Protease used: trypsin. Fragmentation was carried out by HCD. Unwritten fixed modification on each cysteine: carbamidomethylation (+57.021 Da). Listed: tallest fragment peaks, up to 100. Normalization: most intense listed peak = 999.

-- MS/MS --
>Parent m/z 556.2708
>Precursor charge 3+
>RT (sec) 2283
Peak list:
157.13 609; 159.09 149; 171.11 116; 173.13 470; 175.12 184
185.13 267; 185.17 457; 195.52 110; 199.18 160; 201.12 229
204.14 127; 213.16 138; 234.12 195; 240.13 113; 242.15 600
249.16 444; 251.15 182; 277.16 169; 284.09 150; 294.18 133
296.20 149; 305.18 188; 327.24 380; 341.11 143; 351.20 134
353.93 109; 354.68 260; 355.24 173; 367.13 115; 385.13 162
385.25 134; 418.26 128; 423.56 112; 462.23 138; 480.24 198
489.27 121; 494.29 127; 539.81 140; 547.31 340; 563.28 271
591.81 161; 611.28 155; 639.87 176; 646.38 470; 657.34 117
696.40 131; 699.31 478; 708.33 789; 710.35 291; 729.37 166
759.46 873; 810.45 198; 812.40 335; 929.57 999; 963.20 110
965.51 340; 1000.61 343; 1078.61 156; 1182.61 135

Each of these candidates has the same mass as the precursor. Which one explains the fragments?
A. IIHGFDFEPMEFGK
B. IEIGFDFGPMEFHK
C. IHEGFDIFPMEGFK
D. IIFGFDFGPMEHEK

It is C, IHEGFDIFPMEGFK.

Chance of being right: 0.99
Peak assignments:
| m/z | ion |
|---|---|
| 251.15 | b2 |
| 277.16 | y2-NH3 |
| 294.18 | y2 |
| 351.20 | y3 |
| 354.68 | y6^2 |
| 462.23 | y4-H2O |
| 480.24 | y4 |
| 611.28 | y5 |
| 699.31 | b6 |
| 708.33 | y6 |
| 812.40 | b7 |